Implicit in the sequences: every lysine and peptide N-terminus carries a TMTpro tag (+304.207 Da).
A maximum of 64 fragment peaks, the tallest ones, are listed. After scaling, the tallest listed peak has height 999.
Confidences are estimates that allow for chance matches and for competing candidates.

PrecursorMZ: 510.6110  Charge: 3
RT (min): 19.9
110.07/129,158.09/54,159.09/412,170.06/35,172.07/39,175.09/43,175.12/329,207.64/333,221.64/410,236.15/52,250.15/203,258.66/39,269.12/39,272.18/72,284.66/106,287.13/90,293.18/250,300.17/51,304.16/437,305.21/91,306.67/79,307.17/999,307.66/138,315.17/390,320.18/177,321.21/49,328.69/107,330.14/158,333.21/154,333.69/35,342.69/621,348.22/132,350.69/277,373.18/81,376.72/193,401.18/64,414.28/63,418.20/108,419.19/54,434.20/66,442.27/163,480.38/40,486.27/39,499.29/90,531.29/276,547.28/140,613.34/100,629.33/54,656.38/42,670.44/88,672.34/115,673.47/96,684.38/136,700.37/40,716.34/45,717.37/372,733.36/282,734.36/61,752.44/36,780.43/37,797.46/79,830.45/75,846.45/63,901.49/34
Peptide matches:
1. HGNALW[Oxidation]LNER, probability 0.75
2. something else, probability 0.25
Peaks accounted for: 307.17 b3++, 342.69 b4++, 304.16 y2, 159.09 imm(W), 221.64 b1++, 175.12 y1, 733.36 y5, 531.29 y4, 250.15 b2++, 442.27 b1, 684.38 b4, 110.07 imm(H), 418.20 y3, 613.34 b3, 305.21 tag ion, 287.13 y2-NH3, 499.29 b2, 797.46 b5, 401.18 y3-NH3, 414.28 a1, 846.45 y6, 158.09 y1-NH3, 716.34 y5-NH3, 656.38 a4, 172.07 internal-GN, 780.43 b5-NH3, 333.69 b4-H2O++

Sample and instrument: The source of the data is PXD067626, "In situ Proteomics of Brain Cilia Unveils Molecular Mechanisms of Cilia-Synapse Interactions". Origin (species): Mus musculus. Recorded for this sample: extract: streptavidin-enriched biotinylated proteins; fraction: fraction 4. Protein cleavage by trypsin. Acquired with HCD fragmentation.